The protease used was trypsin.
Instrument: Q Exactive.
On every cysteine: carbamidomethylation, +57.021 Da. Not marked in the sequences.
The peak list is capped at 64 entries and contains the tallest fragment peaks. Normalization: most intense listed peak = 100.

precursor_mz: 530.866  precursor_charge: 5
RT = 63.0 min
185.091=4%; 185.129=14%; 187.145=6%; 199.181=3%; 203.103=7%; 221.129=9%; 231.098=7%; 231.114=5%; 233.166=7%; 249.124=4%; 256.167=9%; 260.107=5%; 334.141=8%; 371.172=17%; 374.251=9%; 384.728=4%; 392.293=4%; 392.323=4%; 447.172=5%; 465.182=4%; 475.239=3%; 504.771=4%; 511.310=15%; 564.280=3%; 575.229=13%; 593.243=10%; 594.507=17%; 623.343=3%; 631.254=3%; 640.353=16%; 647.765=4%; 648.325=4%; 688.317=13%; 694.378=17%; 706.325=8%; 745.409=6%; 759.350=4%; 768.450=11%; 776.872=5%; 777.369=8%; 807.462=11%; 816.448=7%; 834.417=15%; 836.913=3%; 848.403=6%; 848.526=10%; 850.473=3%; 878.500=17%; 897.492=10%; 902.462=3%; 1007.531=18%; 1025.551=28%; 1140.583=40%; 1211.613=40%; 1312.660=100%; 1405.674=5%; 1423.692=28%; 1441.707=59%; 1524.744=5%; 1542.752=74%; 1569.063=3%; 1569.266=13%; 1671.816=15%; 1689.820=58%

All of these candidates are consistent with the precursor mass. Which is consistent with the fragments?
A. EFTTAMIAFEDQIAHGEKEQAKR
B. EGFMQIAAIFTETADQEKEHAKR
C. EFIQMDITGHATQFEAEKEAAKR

Selected: B, EGFMQIAAIFTETADQEKEHAKR. A count of matched b and y ions gives 1 for A, 19 for B and 2 for C.

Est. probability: 0.99
Explained peaks: 185.13 = internal IA, 203.10 = internal TE-CO, 221.13 = internal FT-CO, 231.10 = internal TE, 231.11 = internal FT-H2O, 249.12 = internal FT, 256.17 = internal IAA, 260.11 = internal MQ, 334.14 = b(3), 374.25 = y(3), 384.73 = y(6)++, 447.17 = b(4)-H2O, 465.18 = b(4), 504.77 = y(8)-NH3++, 511.31 = y(4), 575.23 = b(5)-H2O, 593.24 = b(5), 640.35 = y(5), 648.33 = y(11)-NH3++, 688.32 = b(6)-H2O, 706.33 = b(6), 759.35 = b(7)-H2O, 768.45 = y(6), 777.37 = b(7), 848.40 = b(8), 897.49 = y(7), 1007.53 = y(8)-H2O, 1025.55 = y(8), 1140.58 = y(9), 1211.61 = y(10), 1312.66 = y(11), 1423.69 = y(12)-H2O, 1441.71 = y(12), 1524.74 = y(13)-H2O, 1542.75 = y(13), 1671.82 = y(14)-H2O, 1689.82 = y(14)